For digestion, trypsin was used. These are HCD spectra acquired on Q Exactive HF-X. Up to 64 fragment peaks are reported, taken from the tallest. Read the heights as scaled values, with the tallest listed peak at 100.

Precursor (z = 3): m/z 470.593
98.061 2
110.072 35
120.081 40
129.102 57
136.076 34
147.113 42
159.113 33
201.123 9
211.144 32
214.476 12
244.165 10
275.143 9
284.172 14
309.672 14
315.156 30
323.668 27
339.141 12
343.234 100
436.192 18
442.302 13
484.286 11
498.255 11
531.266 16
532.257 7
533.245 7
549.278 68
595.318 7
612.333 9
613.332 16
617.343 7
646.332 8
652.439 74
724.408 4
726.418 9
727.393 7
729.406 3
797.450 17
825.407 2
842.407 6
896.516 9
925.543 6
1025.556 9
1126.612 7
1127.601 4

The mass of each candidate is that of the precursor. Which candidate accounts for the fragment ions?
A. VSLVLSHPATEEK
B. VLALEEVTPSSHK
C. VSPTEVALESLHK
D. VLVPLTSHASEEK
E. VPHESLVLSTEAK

Choice C, VSPTEVALESLHK.

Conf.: almost certain, 99%
Matched peaks: 129.102 -> y1-H2O; 147.113 -> y1; 110.072 -> immonium H; 159.113 -> a2; 797.450 -> b8; 613.332 -> y5; 284.172 -> y2; 484.286 -> y4; 498.255 -> int. PTEVA; 726.418 -> y6; 896.516 -> y8; 1025.556 -> y9; 612.333 -> y11^2+; 1126.612 -> b11; 595.318 -> b6-H2O
Further peaks fit a co-eluting peptide: LPHSNPLPLVPVK [z=3] - 211.144 -> b2; 343.234 -> y3; 442.302 -> y4; 549.278 -> b5; 646.332 -> b6; 652.439 -> y6